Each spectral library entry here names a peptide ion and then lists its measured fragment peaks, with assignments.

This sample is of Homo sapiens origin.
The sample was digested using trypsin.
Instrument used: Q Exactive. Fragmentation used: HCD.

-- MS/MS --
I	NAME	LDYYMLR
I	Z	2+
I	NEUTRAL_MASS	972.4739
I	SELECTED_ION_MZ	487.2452
Peak m/z & Relative intensity & annotation \\
136.0762 & 1.000 & imm Y \\
745.3736 & 0.999 & y5 \\
175.1196 & 0.640 & y1 \\
582.3066 & 0.627 & y4 \\
120.0813 & 0.587 &  \\
201.1237 & 0.488 & a2 \\
183.1132 & 0.483 &  \\
860.3983 & 0.453 & y6 \\
419.2455 & 0.417 & y3 \\
288.2033 & 0.285 & y2 \\
456.2937 & 0.177 &  \\
229.1182 & 0.165 & b2 \\
271.1761 & 0.164 & y2-NH3 \\
110.0717 & 0.155 &  \\
129.1028 & 0.155 &  \\
327.1340 & 0.133 & int YY \\
183.1494 & 0.131 &  \\
743.4542 & 0.124 &  \\
727.4075 & 0.121 &  \\
496.7294 & 0.117 &  \\
479.4673 & 0.109 &  \\
277.1172 & 0.106 &  \\
299.1390 & 0.105 & int YY-CO \\
610.6274 & 0.091 &  \\
956.7509 & 0.090 &  \\
251.1028 & 0.087 &  \\
173.1287 & 0.085 &  \\
392.2420 & 0.081 &  \\
223.2431 & 0.079 &  \\
247.9673 & 0.077 &  \\
Confidence: near certain

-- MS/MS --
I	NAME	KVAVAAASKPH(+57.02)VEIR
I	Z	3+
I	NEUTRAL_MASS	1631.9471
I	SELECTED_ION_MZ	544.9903
Peak m/z & Relative intensity & annotation \\
129.1027 & 1.000 &  \\
807.4493 & 0.475 & y6 \\
703.4073 & 0.323 & y13(2+) \\
618.3507 & 0.230 & y11(2+) \\
228.1349 & 0.171 &  \\
200.1397 & 0.157 &  \\
878.5233 & 0.146 &  \\
288.2032 & 0.141 & y2 \\
171.1132 & 0.125 & int VA \\
653.8855 & 0.123 &  \\
216.1346 & 0.121 & int SK \\
404.2282 & 0.116 & y6(2+) \\
582.8329 & 0.110 & y10(2+) \\
242.1502 & 0.110 & int AVA \\
1093.6206 & 0.085 & y9 \\
667.8830 & 0.082 & y12(2+) \\
183.1495 & 0.082 &  \\
1022.5766 & 0.080 & y8 \\
752.9324 & 0.079 & y14(2+) \\
175.1192 & 0.078 & y1 \\
313.1884 & 0.076 & int SKP \\
143.1182 & 0.074 & int VA-CO \\
547.3146 & 0.058 & y9(2+) \\
155.1183 & 0.053 &  \\
738.9357 & 0.050 &  \\
1164.6530 & 0.049 & y10 \\
516.3162 & 0.047 & y4 \\
384.2243 & 0.044 & int ASKP \\
710.3958 & 0.044 & y5 \\
935.5439 & 0.044 & y7 \\
101.1081 & 0.040 & a1 \\
416.2979 & 0.039 &  \\
228.1694 & 0.037 & b2 \\
1235.6805 & 0.035 & y11 \\
417.2484 & 0.035 & y3 \\
292.1411 & 0.034 & int PH(+57.02) \\
143.0818 & 0.033 & int AA \\
301.1541 & 0.033 & int AAAS \\
299.2091 & 0.031 & b3 \\
110.0720 & 0.030 & imm H \\
Confidence: very likely

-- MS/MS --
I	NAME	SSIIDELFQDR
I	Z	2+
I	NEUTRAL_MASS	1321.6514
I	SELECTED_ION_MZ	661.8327
Peak m/z & Relative intensity & annotation \\
922.4282 & 1.000 & y7 \\
270.1454 & 0.632 & b3-H2O \\
565.2735 & 0.463 & y4 \\
1035.5104 & 0.435 & y8 \\
807.4038 & 0.399 & y6 \\
175.1189 & 0.161 & y1 \\
678.3574 & 0.159 & y5 \\
604.8428 & 0.134 &  \\
288.1558 & 0.117 & b3 \\
120.0808 & 0.114 & imm F \\
199.1796 & 0.105 &  \\
248.1592 & 0.101 &  \\
229.1209 & 0.085 &  \\
173.1271 & 0.084 & int SI-CO \\
459.8300 & 0.081 &  \\
211.1448 & 0.080 &  \\
154.5978 & 0.078 &  \\
201.1237 & 0.076 & int SI \\
910.6597 & 0.075 &  \\
936.4234 & 0.072 &  \\
126.0544 & 0.072 &  \\
140.7936 & 0.070 &  \\
366.4788 & 0.068 &  \\
129.1032 & 0.067 &  \\
109.7715 & 0.063 &  \\
Confidence: near certain